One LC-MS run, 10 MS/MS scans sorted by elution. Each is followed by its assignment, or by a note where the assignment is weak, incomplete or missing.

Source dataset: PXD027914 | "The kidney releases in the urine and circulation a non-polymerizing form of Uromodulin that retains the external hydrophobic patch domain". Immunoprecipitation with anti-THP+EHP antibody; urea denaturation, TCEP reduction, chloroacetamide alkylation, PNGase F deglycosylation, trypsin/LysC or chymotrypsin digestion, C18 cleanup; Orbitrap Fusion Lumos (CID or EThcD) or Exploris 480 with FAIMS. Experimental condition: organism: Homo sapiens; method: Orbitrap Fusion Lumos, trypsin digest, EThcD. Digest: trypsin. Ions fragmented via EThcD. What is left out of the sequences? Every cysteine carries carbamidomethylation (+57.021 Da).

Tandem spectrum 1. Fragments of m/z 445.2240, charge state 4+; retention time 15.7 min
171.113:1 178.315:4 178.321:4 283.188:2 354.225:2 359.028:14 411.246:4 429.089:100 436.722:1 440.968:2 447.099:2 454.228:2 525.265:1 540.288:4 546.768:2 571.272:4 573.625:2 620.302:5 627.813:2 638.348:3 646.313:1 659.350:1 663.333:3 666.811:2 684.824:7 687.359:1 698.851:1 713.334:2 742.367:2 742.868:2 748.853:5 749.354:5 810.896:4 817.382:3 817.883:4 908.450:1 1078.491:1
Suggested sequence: KHAGEFNAGPDIAASHR - confident, 99%
Precursor neutral mass: 1776.867 Da
Residues the ladder does not order: N7-A8, G9-D11
Matched peaks:
- z4, 454.228
- z5 +A, 525.265
- z6 +I, 638.348
- z11++, 546.768
- z12++ +F, 620.302
- z13++ +E, 684.824
- z14++ +G, 713.334
- z15++ +A, 748.853
- z16++ +H, 817.382
- c2 +KH, 283.188
- c3 +A, 354.225
- c4 +G, 411.246
- c5 +E, 540.288
- c6 +F, 687.359
- c8++ +NA, 436.722
- c11++ +GPD, 571.272
- c12++ +I, 627.813
- c13++ +A, 663.333
- c14++ +A, 698.851
- c15++ +S, 742.367
- c16++ +H, 810.896
- prec-NH3++++, 440.968
- c15++ isotope, 742.868
- z15++ isotope, 749.354
- z16++ isotope, 817.883

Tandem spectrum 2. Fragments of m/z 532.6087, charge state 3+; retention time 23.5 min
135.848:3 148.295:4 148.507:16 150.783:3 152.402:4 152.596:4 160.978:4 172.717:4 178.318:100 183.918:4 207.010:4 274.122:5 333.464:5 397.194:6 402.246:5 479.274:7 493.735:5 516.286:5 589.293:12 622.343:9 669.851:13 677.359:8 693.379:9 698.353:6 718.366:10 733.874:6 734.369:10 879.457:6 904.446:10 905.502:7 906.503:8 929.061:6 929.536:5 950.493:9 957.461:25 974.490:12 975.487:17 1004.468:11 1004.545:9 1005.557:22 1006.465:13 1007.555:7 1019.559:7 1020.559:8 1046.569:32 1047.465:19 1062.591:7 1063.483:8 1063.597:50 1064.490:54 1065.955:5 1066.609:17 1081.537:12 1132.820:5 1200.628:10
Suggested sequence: ANGHKPAWAMNVTAK - confident, 99%
Precursor neutral mass: 1594.804 Da
Residues the ladder does not order: A1-G3, K5-P6, V12-T13
Matched peaks:
- y12++, 677.359
- z4, 402.246
- z5 +N, 516.286
- z7 +AM, 718.366
- z8 +W, 904.446
- z9 +A, 975.487
- z11 +KP, 1200.628
- c4, 397.194
- c6 +KP, 622.343
- c7 +A, 693.379
- c8 +W, 879.457
- c9 +A, 950.493
- c10 +M, 1081.537
- c13++ +NVT, 698.353
- c14++ +A, 733.874
- c14++ isotope, 734.369

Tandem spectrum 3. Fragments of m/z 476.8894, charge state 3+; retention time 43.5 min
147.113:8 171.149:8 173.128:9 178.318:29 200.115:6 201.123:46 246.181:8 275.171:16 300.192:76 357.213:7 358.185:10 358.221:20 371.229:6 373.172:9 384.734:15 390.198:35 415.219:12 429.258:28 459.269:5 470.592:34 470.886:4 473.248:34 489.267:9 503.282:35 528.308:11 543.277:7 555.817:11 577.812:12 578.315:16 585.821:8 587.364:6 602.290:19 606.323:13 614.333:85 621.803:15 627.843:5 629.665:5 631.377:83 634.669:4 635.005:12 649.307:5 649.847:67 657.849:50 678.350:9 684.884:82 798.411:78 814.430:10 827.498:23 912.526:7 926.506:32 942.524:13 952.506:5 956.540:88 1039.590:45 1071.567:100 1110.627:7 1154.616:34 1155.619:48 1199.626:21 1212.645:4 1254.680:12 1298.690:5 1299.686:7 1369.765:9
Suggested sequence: DASINDHIEQMR - possible, 60%
Precursor neutral mass: 1427.646 Da
Matched peaks:
- y10++, 621.803
- z11++, 649.307
- prec-H2O+++, 470.886
Probable co-eluting peptide: LSGDLKVPEDQVK, 3+, precursor 476.60. Ions: y1 147.113, b2 201.123, y2 246.181, b4 373.172, y4 489.267, y7 814.430, y8 942.524

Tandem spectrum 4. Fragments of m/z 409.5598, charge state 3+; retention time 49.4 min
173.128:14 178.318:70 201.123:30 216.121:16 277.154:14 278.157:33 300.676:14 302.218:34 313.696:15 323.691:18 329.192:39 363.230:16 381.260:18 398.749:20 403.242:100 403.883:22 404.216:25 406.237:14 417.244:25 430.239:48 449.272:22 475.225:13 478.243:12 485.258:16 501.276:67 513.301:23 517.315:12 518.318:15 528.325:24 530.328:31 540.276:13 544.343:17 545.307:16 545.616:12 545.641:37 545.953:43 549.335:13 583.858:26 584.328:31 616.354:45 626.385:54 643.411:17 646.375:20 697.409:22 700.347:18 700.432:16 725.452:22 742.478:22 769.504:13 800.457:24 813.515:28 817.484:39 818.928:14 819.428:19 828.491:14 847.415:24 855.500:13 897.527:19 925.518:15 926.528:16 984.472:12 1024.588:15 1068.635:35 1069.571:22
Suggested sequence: LLHFLQQDGR - probable, 90%
Precursor neutral mass: 1225.658 Da
Residues the ladder does not order: L5-Q6
Matched peaks:
- y4, 475.225
- z2 +GR, 216.121
- z6, 700.347
- z7 +F, 847.415
- z8 +H, 984.472
- c3 +LLH, 381.260
- c4 +F, 528.325
- c7 +LQQ, 897.527
- c7++, 449.272
- c9 +DG, 1069.571
- prec-NH3+++, 403.883
- prec-NH3+++ isotope, 404.216

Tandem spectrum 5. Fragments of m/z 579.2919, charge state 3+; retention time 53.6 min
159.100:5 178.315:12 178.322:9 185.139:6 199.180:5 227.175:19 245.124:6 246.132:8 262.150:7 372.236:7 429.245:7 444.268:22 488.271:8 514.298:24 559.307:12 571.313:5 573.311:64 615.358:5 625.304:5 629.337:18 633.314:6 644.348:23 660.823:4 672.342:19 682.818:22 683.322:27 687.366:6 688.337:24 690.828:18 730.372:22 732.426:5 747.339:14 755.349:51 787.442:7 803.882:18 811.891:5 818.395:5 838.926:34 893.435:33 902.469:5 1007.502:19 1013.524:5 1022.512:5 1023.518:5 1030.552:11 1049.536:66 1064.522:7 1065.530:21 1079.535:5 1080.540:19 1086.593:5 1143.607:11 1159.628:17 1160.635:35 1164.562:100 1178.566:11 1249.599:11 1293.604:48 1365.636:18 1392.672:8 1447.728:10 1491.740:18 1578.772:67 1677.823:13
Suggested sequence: IIEDANGYRDEVVSR - possible, 50%; else ILEDANGYRDEVVSR - possible, 50%
Leucine and isoleucine cannot be told apart here.
Precursor neutral mass: 1734.854 Da
Matched peaks (top candidate):
- y2 +SR, 262.150
- y8, 1023.518
- y9 +G, 1080.540
- y11++ +AN, 633.314
- y12++ +D, 690.828
- y13++ +E, 755.349
- y14++ +I, 811.891
- z1 +R, 159.100
- z2 +S, 246.132
- z4 +VV, 444.268
- z5 +E, 573.311
- z6 +D, 688.337
- z8 +YR, 1007.502
- z9 +G, 1064.522
- z10 +N, 1178.566
- z11 +A, 1249.599
- z11++, 625.304
- z12++ +D, 682.818
- z13++ +E, 747.339
- z14++ +I, 803.882
- b2 +II, 227.175
- c4, 488.271
- c5 +A, 559.307
- c7 +NG, 730.372
- c8 +Y, 893.435
- c9 +R, 1049.536
- c10 +D, 1164.562
- c11 +E, 1293.604
- c12 +V, 1392.672
- c13 +V, 1491.740
- c14 +S, 1578.772
- y2-NH3, 245.124
- y5-H2O, 571.313
- z9+H, 1065.530
- z12+H, 1365.636
- c3-H, 372.236
- c6-H, 672.342
- a2, 199.180
- z12++ isotope, 683.322

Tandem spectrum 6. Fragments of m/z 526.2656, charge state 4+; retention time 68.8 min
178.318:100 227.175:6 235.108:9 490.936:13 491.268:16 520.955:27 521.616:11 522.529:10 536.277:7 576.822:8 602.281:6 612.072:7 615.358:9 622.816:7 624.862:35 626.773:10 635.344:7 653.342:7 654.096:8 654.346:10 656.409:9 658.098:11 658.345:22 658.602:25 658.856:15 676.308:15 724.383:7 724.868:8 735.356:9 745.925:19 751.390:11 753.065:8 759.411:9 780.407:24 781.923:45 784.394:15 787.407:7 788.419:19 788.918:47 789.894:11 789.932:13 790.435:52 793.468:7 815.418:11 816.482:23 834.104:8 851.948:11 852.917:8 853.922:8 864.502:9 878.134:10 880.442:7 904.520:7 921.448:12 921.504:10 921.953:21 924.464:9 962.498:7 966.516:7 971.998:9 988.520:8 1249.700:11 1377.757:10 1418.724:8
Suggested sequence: MIHHVVGLFTHPDQEWR - probable, 90%
Precursor neutral mass: 2101.033 Da
Residues the ladder does not order: M1-I2, V6-L8, F9-T10, H11-D13, E15-R17
Matched peaks:
- z4, 602.281
- z13++, 784.394
- z14++ +H, 852.917
- z15++ +H, 921.448
- c4, 536.277
- c5 +V, 635.344
- c8 +VGL, 904.520
- c10++ +FT, 576.822
- c13++ +HPD, 751.390
- c14++ +Q, 815.418
- z15++ isotope, 921.953

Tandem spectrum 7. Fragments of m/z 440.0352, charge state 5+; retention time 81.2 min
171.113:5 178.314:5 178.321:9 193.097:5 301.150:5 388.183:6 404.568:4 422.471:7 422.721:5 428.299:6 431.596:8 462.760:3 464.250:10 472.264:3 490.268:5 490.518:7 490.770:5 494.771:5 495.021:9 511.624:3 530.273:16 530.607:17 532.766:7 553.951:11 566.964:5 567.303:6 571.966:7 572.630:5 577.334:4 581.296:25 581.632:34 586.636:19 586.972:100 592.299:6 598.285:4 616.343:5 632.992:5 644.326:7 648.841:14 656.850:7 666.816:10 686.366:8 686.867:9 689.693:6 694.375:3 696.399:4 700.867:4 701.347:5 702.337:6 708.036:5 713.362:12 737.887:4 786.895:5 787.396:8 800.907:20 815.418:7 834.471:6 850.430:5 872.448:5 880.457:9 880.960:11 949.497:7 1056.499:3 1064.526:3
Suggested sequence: GYESGAVDFLHKPLDIHAVK - probable, 90%
Precursor neutral mass: 2195.140 Da
Residues the ladder does not order: G1-E3, S4-V7, D8-L10, H11-P13, L14-I16, A18-V19
Matched peaks:
- y13+++, 511.624
- y17+++, 616.343
- b13++, 701.347
- b16+++ +LDI, 581.632
- c10, 1056.499
- c16++, 880.457
- c17+++ +H, 632.992
- c19+++ +AV, 689.693
- a2, 193.097
- c16++ isotope, 880.960

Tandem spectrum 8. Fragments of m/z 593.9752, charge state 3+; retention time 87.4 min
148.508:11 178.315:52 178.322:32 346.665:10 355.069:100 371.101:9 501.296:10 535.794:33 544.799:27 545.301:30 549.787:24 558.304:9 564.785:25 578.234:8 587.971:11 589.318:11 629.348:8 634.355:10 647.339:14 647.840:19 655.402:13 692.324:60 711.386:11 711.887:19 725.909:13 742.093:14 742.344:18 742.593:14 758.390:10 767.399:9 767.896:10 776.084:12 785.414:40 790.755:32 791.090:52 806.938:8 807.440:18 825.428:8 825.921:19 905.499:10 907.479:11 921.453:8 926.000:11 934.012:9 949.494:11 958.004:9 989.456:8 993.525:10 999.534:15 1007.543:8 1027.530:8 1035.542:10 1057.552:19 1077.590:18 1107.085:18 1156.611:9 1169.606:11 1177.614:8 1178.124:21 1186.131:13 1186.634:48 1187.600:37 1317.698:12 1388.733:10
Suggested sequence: VMRPFVTGSIPDADFK - probable, 90%
Precursor neutral mass: 1778.904 Da
Residues the ladder does not order: V1-M2, R3-P4, F5-G8, S9-I10, P11-D12, D14-F15
Matched peaks:
- y6, 692.324
- y6++, 346.665
- z14++, 767.399
- b10++, 544.799
- c4, 501.296
- c8, 905.499
- c12, 1317.698
- c13 +A, 1388.733
- c15++ +DF, 825.921
- b10-H2O++, 535.794
- prec-H2O+++, 587.971
- b10++ isotope, 545.301
- z14++ isotope, 767.896

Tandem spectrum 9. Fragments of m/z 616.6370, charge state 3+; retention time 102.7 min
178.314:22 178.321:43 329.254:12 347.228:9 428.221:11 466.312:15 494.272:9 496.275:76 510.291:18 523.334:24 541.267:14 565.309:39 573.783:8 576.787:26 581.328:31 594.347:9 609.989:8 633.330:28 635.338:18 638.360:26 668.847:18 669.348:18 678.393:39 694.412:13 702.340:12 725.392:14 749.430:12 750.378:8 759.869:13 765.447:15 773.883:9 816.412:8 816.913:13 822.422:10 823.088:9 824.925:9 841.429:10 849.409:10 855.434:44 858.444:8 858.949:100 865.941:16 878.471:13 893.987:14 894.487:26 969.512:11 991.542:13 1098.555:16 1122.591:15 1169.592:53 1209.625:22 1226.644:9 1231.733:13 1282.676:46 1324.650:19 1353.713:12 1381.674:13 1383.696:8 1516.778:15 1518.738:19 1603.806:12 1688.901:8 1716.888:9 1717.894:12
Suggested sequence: NLMDQAVVQFSEQNPK - possible, 60%
Precursor neutral mass: 1846.889 Da
Matched peaks:
- y6, 702.340
- y7 +F, 849.409

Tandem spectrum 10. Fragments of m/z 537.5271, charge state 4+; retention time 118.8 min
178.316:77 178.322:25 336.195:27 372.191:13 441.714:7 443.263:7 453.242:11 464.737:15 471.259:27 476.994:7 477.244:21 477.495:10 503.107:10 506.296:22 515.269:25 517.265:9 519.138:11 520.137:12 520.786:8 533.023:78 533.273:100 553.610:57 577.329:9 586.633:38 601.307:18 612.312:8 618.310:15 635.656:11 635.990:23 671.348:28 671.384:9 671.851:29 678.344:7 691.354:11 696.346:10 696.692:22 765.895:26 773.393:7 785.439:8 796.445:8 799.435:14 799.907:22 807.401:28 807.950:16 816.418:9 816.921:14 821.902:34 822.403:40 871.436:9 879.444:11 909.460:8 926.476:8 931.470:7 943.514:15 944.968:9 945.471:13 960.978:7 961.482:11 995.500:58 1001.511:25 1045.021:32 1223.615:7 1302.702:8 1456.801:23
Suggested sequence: ELFVDWRPYLGHTWTAR - confident, 99%
Precursor neutral mass: 2146.079 Da
Residues the ladder does not order: P8-Y9, L10-H12, T15-A16
Matched peaks:
- y10++, 601.307
- y11+++ +R, 453.242
- y12+++ +W, 515.269
- y13+++ +D, 553.610
- y14++ +V, 879.444
- y14+++, 586.633
- y15+++ +F, 635.656
- y15++++, 476.994
- z4, 517.265
- z5 +T, 618.310
- z11++, 671.348
- z13++ +DW, 821.902
- z14++ +V, 871.436
- z15++ +F, 944.968
- z16++ +L, 1001.511
- c4, 506.296
- c6 +DW, 807.401
- c9 +RPY, 1223.615
- c9++, 612.312
- c12++ +LGH, 765.895
- c13++ +T, 816.418
- c14++ +W, 909.460
- c16++ +TA, 995.500
- z8+H, 926.476
- b3-H2O, 372.191
- b7-H2O++, 464.737
- prec-H2O++++, 533.023
- prec-H2O++++ isotope, 533.273
- y15+++ isotope, 635.990
- z11++ isotope, 671.851
- c13++ isotope, 816.921
- z13++ isotope, 822.403
- z15++ isotope, 945.471